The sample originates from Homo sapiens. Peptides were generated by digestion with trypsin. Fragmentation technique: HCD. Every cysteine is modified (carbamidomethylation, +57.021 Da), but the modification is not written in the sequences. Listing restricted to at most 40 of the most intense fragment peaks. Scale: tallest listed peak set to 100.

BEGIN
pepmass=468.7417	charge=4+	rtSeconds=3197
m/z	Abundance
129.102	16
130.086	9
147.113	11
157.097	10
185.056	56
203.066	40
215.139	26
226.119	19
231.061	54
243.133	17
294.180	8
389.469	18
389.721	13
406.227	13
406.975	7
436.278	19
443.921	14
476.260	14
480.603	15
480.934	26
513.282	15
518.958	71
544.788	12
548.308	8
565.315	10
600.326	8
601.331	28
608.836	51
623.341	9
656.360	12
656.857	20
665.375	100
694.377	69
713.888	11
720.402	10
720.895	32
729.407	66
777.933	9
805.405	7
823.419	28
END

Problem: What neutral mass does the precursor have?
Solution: A neutral mass of 1870.938 Da follows from (m/z − 1.00728) × 4.

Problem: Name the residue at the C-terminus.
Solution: Lysine (K).

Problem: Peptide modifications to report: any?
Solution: None.

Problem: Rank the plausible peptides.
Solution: DDSPQLSEELRRAVEK
Est. probability: 99%

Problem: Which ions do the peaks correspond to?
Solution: 147.113 [y_1]; 436.278 [y_7++]; 565.315 [y_9++]; 608.836 [y_10++]; 406.227 [y_10+++]; 665.375 [y_11++]; 443.921 [y_11+++]; 729.407 [y_12++]; 777.933 [y_13++]; 518.958 [y_13+++]; 389.469 [y_13++++]; 231.061 [b_2]; 129.102 [y_1-H2O]; 130.086 [y_1-NH3]; 600.326 [y_10-NH3++]; 720.402 [y_12-H2O++]; 720.895 [y_12-NH3++]; 203.066 [a_2]; 215.139 [internal-EL-CO]; 226.119 [internal-PQ]; 243.133 [internal-EL]; 389.721 [y_13++++ isotope]